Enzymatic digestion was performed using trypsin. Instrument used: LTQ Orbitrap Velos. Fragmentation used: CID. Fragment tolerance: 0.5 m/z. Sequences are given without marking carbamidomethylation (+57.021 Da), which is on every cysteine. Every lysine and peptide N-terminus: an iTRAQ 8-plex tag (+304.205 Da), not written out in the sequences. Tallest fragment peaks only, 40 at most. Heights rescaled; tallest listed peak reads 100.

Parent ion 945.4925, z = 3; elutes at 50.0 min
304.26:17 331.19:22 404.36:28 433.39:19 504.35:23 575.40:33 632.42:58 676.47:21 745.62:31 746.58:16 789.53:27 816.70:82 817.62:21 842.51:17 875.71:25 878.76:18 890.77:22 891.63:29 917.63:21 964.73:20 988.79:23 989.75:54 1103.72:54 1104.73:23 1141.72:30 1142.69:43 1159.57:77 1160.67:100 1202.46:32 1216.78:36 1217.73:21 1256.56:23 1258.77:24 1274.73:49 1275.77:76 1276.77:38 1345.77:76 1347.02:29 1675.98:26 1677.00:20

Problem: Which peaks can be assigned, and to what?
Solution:
y2 +ER: 304.26
y3 +E: 433.39
y4 +A: 504.35
y5 +A: 575.40
y6 +T: 676.47
y7 +L: 789.53
y11: 1159.57
y12 +D: 1274.73
y13 +A: 1345.77
y15^2 +GS: 745.62
b5: 875.71
b6 +I: 988.79
b7 +D: 1103.72
b8 +L: 1216.78
b13: 1675.98
y11-H2O: 1141.72
y11-NH3: 1142.69
b7 isotope: 1104.73
b8 isotope: 1217.73
b13 isotope: 1677.00

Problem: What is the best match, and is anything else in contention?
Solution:
- IQESLIDLEGSADPTATLTAAEER	very high

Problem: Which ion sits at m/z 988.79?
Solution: The peak at m/z 988.79 is assigned to b6, which represents the first 6 residues (IQESLI), charge 1+.

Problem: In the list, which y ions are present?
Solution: y2, y3, y4, y5, y6, y7, y11, y12, y13 and y15.

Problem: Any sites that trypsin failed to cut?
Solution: Missed sites: 0.